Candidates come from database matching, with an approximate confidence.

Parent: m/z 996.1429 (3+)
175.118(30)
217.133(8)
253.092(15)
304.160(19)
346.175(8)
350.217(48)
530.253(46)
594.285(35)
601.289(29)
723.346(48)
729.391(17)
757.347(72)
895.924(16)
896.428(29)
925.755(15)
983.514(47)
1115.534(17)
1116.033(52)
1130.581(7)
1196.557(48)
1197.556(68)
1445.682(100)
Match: VLHDEYPDLNPFTPFDEIDKAPEER
Certainty: high
Also possible: none found
Error: +1.2 ppm
Matched intensity: 83%
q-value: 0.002
Observed mass: 2985.407 Da
Interpreted peaks:
ion	m/z
y1	175.118
internal HD	253.092
y2	304.160
internal PFT	346.175
b3	350.217
y4	530.253
b5	594.285
y5	601.289
y12++	723.346
y6	729.391
b6	757.347
y15++	895.924
y15++ 13C	896.428
y19++	1115.534
b10	1196.557
b10 13C	1197.556
y12	1445.682

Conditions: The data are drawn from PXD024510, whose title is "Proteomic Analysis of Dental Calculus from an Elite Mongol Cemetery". Sample conditions: organism: Homo sapiens; material: dental calculus (archaeological); extract: SP3 protein extraction, trypsin digest. Digestion was done with trypsin. The instrument used was Q Exactive.